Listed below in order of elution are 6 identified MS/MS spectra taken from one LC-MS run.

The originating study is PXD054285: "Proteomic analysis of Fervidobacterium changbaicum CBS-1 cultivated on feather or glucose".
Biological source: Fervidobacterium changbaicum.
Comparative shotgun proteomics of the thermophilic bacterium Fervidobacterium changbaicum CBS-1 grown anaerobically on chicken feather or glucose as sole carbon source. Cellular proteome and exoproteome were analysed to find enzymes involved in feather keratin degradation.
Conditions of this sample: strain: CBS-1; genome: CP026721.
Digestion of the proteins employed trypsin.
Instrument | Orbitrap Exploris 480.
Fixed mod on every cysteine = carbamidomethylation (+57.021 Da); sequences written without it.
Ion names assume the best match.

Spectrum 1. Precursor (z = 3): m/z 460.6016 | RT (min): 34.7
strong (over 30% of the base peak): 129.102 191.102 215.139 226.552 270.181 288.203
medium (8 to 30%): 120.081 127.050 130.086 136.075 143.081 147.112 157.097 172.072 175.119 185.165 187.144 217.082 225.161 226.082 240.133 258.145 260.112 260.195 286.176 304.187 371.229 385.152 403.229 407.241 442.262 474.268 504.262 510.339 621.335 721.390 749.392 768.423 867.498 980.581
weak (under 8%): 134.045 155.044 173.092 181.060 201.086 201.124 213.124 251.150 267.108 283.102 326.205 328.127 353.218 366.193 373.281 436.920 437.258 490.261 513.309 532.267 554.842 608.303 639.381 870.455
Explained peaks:
  129.102 y1-18
  147.112 y1
  143.081 b2
  371.229 EKI internal
  130.086 y1-17
  867.498 y7
  768.423 y6
  442.262 AEKI internal
  260.195 y2
  510.339 y4
  980.581 y8
  504.262 b9(2+)
  187.144 y3(2+)
  437.258 y11(3+) isotope
  870.455 b8
  639.381 y5
  353.218 EKI-18 internal
  436.920 y11(3+)
  554.842 y9(2+)
  373.281 y3
Matches: {"AAEKIVEEHILK": "almost certain, 99%"}
Theoretical neutral mass: 1378.7820 Da
Mass error: +0.7 ppm
Source protein: NADH-quinone oxidoreductase subunit NuoF (CBS1_03035, A0ABX5QRD5)
Residues whose order the peaks leave open: none
Probable co-eluting peptide: GNQFADIR, charge 2, m/z 460.73; its peaks: b2 172.072, y1 175.119, y2 288.203, y3 403.229, y4 474.268, y5 621.335, y6 749.392

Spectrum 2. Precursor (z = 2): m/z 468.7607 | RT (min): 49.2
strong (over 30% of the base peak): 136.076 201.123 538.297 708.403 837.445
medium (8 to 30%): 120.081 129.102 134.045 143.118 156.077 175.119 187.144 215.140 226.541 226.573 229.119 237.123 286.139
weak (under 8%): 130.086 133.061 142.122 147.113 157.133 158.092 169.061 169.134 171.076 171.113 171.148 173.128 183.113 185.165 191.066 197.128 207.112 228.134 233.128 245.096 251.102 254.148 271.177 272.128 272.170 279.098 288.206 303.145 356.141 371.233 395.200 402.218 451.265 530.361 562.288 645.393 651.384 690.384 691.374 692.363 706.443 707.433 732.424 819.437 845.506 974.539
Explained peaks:
  708.403 y6
  201.123 a2
  837.445 y7
  136.076 imm Y
  538.297 y4
  229.119 b2
  175.119 y1
  286.139 b3
  143.118 GI-28 internal
  819.437 y7-18
  271.177 y2-17
  651.384 y5
  171.113 GI internal
  691.374 y6-17
  451.265 y3
  251.102 SY internal
  158.092 y1-17
  288.206 y2
Matches: {"VEGISYLR": "almost certain, 99%"}
Theoretical neutral mass: 935.5076 Da
Mass error: -0.8 ppm
Source protein: tRNA pseudouridine synthase A (truA, A0ABX5QPR5)
Residues whose order the peaks leave open: none

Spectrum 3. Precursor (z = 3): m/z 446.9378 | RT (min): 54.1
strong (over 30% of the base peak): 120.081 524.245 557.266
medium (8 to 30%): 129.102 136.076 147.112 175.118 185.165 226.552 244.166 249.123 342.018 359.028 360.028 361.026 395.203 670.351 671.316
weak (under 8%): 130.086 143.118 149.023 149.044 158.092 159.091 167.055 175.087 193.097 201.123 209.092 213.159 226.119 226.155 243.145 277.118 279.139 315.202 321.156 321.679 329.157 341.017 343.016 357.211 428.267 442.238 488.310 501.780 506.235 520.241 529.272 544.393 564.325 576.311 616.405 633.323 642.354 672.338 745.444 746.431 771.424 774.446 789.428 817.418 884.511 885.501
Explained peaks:
  129.102 y1-18
  185.165 a2
  244.166 y2
  147.112 y1
  771.424 y7
  130.086 y1-17
  884.511 y8
  315.202 y3
  213.159 b2
  226.155 y2-18
Matches: {"LVNKLVDEIAPK": "highly likely, 90%"}
Theoretical neutral mass: 1337.7919 Da
Mass error: -0.2 ppm
Source protein: Large ribosomal subunit protein bL17 (rplQ, A0ABX5QRJ0)
Residues whose order the peaks leave open: L1-V2, N3-K4, V6-I9

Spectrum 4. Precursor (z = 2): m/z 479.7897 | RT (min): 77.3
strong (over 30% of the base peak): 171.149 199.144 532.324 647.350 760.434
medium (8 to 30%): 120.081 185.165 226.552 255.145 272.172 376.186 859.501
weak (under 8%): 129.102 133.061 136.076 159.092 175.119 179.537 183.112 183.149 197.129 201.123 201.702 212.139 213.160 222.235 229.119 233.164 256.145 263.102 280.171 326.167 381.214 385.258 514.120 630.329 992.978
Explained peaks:
  171.149 a2
  760.434 y6
  532.324 y4
  647.350 y5
  199.144 b2
  255.145 y2-17
  272.172 y2
  120.081 imm F
  859.501 y7
  185.165 VL-28 internal
  376.186 LDF internal
  201.123 LD-28 internal
  175.119 y1
  229.119 LD internal
  385.258 y3
  213.160 VL internal
  263.102 DF internal
  630.329 y5-17
Matches: {"VVLDFIPR": "almost certain, 99%"}
Theoretical neutral mass: 957.5648 Da
Mass error: +0.1 ppm
Source protein: Maltodextrin glycosyltransferase (CBS1_04655, A0ABX5QSK9)
Residues whose order the peaks leave open: none

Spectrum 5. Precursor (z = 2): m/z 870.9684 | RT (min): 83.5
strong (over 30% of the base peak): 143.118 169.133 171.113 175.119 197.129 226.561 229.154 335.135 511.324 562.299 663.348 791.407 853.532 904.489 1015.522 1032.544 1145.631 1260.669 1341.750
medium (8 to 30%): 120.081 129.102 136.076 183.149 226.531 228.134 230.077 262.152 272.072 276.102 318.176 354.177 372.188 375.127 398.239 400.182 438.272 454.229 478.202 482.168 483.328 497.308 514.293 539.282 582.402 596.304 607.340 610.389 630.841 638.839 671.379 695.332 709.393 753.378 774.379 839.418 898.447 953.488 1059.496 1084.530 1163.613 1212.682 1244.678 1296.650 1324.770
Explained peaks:
  562.299 y6
  663.348 y7
  1032.544 y10
  1145.631 y11
  904.489 y9
  197.129 PV internal
  143.118 a2
  171.113 b2
  1341.750 y13
  169.133 PV-28 internal
  1015.522 y10-17
  791.407 y8
  596.304 b7
  400.182 b5
  318.176 y4
  671.379 y13(2+)
  120.081 imm F
  774.379 y8-17
  228.134 b3
  438.272 PVIQ internal
  129.102 y1-18
  709.393 b8
  230.077 GGD internal
  372.188 a5
Matches: {"GLGGDPVIQLQTPFGGGK": "almost certain, 99%"}
Theoretical neutral mass: 1739.9206 Da
Mass error: +0.9 ppm
Source protein: AAA family ATPase (CBS1_05155, A0ABX5QRX4)
Residues whose order the peaks leave open: G1-L2, G4-D5, P6-V7, P13-F14, G15-K18
Probable co-eluting peptide: YGNM[Oxidation]PPISLGMGFSVR, charge 2, m/z 871.42; its peaks: y1 175.119, b3 335.135, b4 482.168, y9 953.488, y12 1260.669

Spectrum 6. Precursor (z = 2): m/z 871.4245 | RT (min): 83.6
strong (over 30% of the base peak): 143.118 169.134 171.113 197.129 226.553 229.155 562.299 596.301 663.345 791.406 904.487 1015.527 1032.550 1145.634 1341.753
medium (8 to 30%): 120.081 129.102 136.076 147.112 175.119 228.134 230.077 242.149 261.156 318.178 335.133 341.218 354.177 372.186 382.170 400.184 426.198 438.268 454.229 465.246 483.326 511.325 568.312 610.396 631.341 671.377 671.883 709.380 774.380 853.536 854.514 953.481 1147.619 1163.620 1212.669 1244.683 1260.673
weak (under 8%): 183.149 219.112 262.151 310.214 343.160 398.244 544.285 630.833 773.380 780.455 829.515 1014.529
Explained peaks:
  175.119 y1
  335.133 b3
  136.076 imm Y
  1260.673 y12
  1163.620 y11
  120.081 imm F
  953.481 y9
  630.833 y12(2+)
Matches: {"YGNM[Oxidation]PPISLGMGFSVR": "highly likely, 90%"}
Theoretical neutral mass: 1740.8327 Da
Mass error: +1.0 ppm
Source protein: FecR protein domain-containing protein (CBS1_08045, A0ABX5QU60)
Residues whose order the peaks leave open: Y1-N3, P6-I7, S8-V15
Probable co-eluting peptide: GLGGDPVIQLQTPFGGGK, charge 2, m/z 870.97; its peaks: y1 147.112, b2 171.113, b3 228.134, y3 261.156, y4 318.178, b5 400.184, y5 465.246, y6 562.299, b7 596.301, y7 663.345, b8 709.380, y8 791.406, y9 904.487, y13 1341.753